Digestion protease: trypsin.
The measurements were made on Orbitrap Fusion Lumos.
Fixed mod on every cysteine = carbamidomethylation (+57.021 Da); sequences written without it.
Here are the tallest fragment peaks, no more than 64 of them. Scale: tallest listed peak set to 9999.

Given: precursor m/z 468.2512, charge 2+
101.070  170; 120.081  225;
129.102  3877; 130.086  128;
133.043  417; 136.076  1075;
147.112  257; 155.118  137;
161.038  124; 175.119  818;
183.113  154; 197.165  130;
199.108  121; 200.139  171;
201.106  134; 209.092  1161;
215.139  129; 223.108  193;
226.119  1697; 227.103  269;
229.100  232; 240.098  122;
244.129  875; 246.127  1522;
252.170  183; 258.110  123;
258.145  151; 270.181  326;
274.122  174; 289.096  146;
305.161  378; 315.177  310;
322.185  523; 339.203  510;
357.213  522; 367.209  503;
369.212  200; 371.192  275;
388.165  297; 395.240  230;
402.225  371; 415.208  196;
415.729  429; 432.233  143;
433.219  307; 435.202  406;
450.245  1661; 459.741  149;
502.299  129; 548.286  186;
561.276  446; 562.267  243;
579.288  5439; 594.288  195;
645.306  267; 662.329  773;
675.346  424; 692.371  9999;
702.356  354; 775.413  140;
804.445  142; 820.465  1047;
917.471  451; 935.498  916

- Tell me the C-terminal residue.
  Arginine [R].

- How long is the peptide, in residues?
  A total of 7 residues.

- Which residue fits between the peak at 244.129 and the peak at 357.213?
  The gap comes to 113.084. The residue that fits is leucine or isoleucine (L/I), residue mass 113.084.

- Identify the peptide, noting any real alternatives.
  1. DKLEQFR - 99%

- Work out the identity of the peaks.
  * 175.12 = y1
* 322.19 = y2
* 450.25 = y3
* 579.29 = y4
* 692.37 = y5
* 820.47 = y6
* 244.13 = b2
* 357.21 = b3
* 305.16 = y2-17
* 432.23 = y3-18
* 433.22 = y3-17
* 561.28 = y4-18
* 562.27 = y4-17
* 675.35 = y5-17
* 402.23 = y6-17^2
* 226.12 = b2-18
* 227.10 = b2-17
* 339.20 = b3-18
* 459.74 = p-17^2
* 935.50 = p
* 240.10 = internal EQ-18
* 258.11 = internal EQ
* 371.19 = internal LEQ
* 101.07 = imm(Q)
* 120.08 = imm(F)

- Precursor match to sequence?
  The computed m/z is 468.2509; the error is therefore +0.7 ppm.

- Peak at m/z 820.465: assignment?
  m/z 820.465 is assigned as y6, that is, the last 6 residues (KLEQFR), charge 1+.

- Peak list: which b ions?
  b2 and b3.